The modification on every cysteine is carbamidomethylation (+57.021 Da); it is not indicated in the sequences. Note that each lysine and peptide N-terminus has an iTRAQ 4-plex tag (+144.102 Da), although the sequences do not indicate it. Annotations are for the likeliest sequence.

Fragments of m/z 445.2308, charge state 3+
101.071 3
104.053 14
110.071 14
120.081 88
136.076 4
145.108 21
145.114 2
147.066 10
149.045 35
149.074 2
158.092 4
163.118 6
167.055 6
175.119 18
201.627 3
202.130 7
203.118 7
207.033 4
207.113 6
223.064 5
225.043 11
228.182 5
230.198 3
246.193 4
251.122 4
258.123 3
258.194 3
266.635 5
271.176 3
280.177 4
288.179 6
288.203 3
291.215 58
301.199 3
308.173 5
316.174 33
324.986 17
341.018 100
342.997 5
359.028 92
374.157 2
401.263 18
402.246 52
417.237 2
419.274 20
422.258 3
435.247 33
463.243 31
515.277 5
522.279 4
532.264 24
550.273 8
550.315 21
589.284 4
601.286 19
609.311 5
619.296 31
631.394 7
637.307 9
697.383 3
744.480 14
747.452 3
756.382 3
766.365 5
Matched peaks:
ion	m/z
y1	291.215
y2	419.274
y3	550.315
y4	697.383
b1	202.130
b2	316.174
b3	463.243
b4	550.273
b5	637.307
y2-H2O	401.263
y2-NH3	402.246
y2-NH3++	201.627
b4-H2O	532.264
b5-H2O	619.296
b6-H2O	766.365
a2	288.179
a3	435.247
a4	522.279
a5	609.311
imm(Q)	101.071
imm(M)	104.053
imm(F)	120.081
tag ion	145.108
Candidate: GNFSSFMQK
Estimated probability: 99%
Modified residues: only the fixed ones | Elemental formula: C54[13C]6H92N14[15N]2O16S | Matched intensity: 52% | Protein's organism: Mus musculus | Measured neutral mass: 1332.671 Da | Residues the ladder does not order: none

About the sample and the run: Sample origin: Mus musculus. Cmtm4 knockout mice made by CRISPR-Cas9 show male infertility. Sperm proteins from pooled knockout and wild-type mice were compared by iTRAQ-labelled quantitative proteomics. The sample: material: sperm; itraq mix: Cmtm4 knockout and wild type. Enzyme: trypsin. For these measurements the instrument was Q Exactive.